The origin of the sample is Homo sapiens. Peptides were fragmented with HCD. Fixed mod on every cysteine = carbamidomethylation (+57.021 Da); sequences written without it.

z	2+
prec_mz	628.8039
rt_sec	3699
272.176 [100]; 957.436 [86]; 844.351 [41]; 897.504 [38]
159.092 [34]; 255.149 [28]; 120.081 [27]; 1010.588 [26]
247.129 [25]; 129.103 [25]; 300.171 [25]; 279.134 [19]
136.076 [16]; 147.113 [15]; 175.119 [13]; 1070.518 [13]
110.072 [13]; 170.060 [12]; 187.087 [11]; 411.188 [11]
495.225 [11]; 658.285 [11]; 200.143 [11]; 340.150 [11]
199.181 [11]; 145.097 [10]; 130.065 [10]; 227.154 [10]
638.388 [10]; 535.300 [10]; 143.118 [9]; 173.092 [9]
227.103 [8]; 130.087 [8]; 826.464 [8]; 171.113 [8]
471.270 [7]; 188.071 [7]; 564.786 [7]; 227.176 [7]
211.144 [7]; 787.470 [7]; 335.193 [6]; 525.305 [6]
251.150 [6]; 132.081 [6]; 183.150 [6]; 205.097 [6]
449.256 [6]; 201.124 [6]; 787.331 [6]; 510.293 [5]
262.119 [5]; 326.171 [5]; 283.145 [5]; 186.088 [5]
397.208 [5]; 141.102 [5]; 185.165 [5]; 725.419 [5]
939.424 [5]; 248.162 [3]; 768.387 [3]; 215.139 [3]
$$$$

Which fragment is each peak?
129.103 [y(1)-H2O], 130.087 [y(1)-NH3], 136.076 [imm. Y], 143.118 [int LG-CO], 147.113 [y(1)], 159.092 [imm. W], 171.113 [int LG], 199.181 [int IL-CO], 227.176 [int IL], 248.162 [y(2)], 272.176 [a(2)], 300.171 [b(2)], 335.193 [y(3)], 495.225 [y(4)], 658.285 [y(5)], 787.331 [y(6)], 844.351 [y(7)], 939.424 [y(8)-H2O], 957.436 [y(8)], 1070.518 [y(9)]

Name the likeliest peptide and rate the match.
#1 WILGEYCSTK (99%)

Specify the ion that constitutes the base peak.
At m/z 272.176 the ion is a(2), which denotes the first 2 residues (WI), charge 1+, minus CO.

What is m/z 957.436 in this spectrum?
m/z 957.436, ion y(8), the last 8 residues (LGEYCSTK), charge 1+.

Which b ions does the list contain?
b2.